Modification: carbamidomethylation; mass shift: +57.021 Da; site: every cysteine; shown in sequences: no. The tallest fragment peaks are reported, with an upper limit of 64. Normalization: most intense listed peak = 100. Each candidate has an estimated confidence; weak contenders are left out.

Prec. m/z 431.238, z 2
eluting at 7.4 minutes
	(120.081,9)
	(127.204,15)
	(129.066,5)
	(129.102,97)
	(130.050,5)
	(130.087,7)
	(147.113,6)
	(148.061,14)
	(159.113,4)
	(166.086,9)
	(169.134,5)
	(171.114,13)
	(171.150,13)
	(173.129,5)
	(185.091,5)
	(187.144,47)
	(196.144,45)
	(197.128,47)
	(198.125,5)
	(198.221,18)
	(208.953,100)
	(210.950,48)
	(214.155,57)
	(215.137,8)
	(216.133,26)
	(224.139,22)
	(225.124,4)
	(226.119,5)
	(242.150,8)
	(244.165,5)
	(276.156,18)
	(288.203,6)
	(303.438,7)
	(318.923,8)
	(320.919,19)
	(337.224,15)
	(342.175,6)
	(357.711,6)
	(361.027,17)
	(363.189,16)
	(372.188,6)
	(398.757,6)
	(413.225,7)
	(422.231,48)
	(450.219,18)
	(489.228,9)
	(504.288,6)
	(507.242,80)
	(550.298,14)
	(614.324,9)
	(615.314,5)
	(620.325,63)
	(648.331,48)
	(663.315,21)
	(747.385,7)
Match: QILGSSKE
ID confidence: firm
Other possibilities: none close
Modified residues: none; Chemical formula: C36H64N10O14; Calculated mass: 860.4603 Da; Share of listed intensity explained: 34%; Bond coverage: 6 of 7; Neutral mass: 860.461 Da; Order not shown by the fragments: Q1-I2
Assignments: 507.242 [y(5)] | 620.325 [y(6)] | 214.155 [a(2)] | 422.231 [precursor-H2O(2+)] | 224.139 [b(2)-H2O] | 450.219 [y(4)] | 276.156 [y(2)] | 363.189 [y(3)] | 337.224 [b(3)-H2O] | 148.061 [y(1)] | 489.228 [y(5)-H2O] | 242.150 [b(2)] | 357.711 [b(7)(2+)] | 130.050 [y(1)-H2O] | 225.124 [b(2)-NH3]

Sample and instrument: The digestion used trypsin. Which fragmentation method? HCD.